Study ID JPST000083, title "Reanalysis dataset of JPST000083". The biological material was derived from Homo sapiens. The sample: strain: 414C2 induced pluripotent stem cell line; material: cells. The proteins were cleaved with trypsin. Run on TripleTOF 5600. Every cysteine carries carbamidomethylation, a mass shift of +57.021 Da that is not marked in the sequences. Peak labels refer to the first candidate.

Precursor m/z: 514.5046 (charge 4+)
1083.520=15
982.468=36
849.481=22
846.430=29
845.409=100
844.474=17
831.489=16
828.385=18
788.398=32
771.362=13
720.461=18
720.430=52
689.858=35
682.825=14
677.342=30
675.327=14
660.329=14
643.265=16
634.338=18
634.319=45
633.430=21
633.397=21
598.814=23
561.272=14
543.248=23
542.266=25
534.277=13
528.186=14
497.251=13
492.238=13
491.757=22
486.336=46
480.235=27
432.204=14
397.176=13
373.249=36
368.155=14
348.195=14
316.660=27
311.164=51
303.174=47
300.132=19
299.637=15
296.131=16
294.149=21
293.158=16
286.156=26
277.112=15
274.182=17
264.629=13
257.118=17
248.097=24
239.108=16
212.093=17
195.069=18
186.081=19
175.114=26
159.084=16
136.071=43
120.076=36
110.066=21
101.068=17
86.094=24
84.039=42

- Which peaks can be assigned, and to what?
  - y2+, 303.174
- y4+, 561.272
- y6+, 788.398
- y7+, 845.409
- y8+, 982.468
- y9+, 1083.520
- y9++, 542.266
- y10++, 598.814
- b4+, 497.251
- b11++, 634.319
- y2-NH3+, 286.156
- y4-H2O+, 543.248
- y6-NH3+, 771.362
- y7-NH3+, 828.385
- b3-H2O+, 293.158
- b3-NH3+, 294.149
- imm. L/I, 86.094

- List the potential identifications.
  NPVWYQALTHGLNEEQR
Match probability: 99%

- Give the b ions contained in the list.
  b4 and b11.

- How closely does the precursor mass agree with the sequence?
  Since the calculated m/z is 514.5065, the error works out to -3.7 ppm.

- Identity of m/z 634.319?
  For m/z 634.319, the assignment is b11++: the first 11 residues (NPVWYQALTHG), charge 2+.

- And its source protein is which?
  Importin-7 (IPO7, O95373), residues 973 to 989.